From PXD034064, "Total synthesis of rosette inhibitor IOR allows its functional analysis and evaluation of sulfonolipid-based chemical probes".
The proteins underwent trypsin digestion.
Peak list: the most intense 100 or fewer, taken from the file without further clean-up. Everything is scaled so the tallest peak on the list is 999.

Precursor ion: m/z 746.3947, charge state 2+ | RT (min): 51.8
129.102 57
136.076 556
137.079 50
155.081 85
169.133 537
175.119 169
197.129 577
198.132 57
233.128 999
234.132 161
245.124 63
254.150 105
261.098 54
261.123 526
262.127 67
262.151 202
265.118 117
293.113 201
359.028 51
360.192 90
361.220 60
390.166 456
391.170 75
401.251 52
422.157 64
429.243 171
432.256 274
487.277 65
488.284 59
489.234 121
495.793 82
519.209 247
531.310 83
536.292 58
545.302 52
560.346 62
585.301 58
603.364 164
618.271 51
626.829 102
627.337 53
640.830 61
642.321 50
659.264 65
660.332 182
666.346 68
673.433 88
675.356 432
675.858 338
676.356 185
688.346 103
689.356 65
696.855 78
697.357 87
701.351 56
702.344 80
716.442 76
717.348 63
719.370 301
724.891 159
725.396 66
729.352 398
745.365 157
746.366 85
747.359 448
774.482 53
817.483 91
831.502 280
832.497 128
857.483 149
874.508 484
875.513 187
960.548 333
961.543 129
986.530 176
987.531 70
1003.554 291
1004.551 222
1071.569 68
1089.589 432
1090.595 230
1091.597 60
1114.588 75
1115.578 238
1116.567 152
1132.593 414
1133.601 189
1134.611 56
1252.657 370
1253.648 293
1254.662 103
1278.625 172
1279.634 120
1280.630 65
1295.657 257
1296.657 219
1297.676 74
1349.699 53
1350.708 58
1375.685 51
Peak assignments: 233.13 (int. PY-28) | 197.13 (b2) | 136.08 (Imm-Y) | 169.13 (a2) | 261.12 (int. PY) | 874.51 (y8) | 390.17 (int. PYE) | 1132.59 (y10) | 1003.55 (y9) | 432.26 (y4) | 1295.66 (y11) | 519.21 (int. PYEE) | 1115.58 (y10-17) | 1004.55 (y9+i) | 1296.66 (y11+i) | 262.15 (y2) | 293.11 (int. YE) | 1133.60 (y10+i) | 875.51 (y8+i) | 986.53 (y9-17) | 1278.63 (y11-17) | 429.24 (y8-17(2+)) | 175.12 (y1) | 603.36 (y5) | 234.13 (int. PY-28+i) | 857.48 (y8-17) | 489.23 (b4) | 1279.63 (y11-17+i) | 265.12 (int. YE-28) | 688.35 (y12-17(2+)) | 817.48 (y7) | 360.19 (b3) | 697.36 (y12(2+)+i) | 696.86 (y12(2+)) | 716.44 (y6) | 391.17 (int. PYE+i) | 1114.59 (y10-18) | 987.53 (y9-17+i) | 262.13 (int. PY+i) | 1280.63 (y11-17+2i) | 422.16 (int. YEE) | 245.12 (y2-17) | 361.22 (y3) | 198.13 (b2+i) | 1134.61 (y10+2i) | 1375.69 (y12-17) | 618.27 (b5) | 137.08 (Imm-Y+i)
Peptide candidates: {"VPYEEGTLK[Carbamyl]AVSR": "90%"}
Calculated mass: 1490.7729 Da
Precursor mass error: +1.3 ppm
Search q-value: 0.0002
From protein: Beta-galactosidase (GCM10007049_29730, A0A918UUV2)
Protein's organism: Echinicola pacifica
Precursor neutral mass: 1490.775 Da
Order taken from the database: none